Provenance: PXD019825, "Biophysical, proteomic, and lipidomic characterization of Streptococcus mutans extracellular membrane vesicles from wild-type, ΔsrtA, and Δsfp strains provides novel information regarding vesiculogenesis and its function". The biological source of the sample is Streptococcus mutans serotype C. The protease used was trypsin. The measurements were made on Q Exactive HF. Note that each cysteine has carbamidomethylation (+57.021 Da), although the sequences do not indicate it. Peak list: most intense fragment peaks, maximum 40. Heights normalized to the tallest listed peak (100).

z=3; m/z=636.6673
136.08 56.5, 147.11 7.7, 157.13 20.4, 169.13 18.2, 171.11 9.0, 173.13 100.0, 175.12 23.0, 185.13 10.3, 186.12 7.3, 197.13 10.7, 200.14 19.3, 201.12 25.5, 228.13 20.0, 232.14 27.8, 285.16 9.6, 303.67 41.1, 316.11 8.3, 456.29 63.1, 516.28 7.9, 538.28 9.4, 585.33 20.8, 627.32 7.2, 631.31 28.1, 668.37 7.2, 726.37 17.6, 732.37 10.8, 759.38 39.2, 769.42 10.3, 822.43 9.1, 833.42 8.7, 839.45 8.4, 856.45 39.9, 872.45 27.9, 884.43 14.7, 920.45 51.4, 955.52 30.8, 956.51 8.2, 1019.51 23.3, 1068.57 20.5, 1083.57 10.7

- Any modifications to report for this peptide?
  Yes, it is modified: oxidation on M12.

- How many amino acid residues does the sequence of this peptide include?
  It contains 17 residues.

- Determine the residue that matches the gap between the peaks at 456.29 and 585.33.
  A residue mass of 129.04, that of glutamate (E), matches the observed gap of 129.04.

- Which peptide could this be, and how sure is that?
  SLYGLNLQVSTM[+15.9949]EPALR (prob. 99%)

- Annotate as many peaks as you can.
  175.12 y1 +R, 456.29 y4 +PAL, 585.33 y5 +E, 732.37 y6 +M[+15.9949], 833.42 y7 +T, 920.45 y8 +S, 1019.51 y9 +V, 201.12 b2 +SL, 668.37 y6-CH4SO, 769.42 y7-CH4SO, 856.45 y8-CH4SO, 955.52 y9-CH4SO, 1083.57 y10-CH4SO, 516.28 b5-H2O, 631.31 b6-NH3, 872.45 b8-NH3, 173.13 a2, 157.13 AL-CO internal, 171.11 GL internal, 185.13 AL internal, 200.14 LN-CO internal, 228.13 LN internal, 285.16 GLN internal, 136.08 immonium Y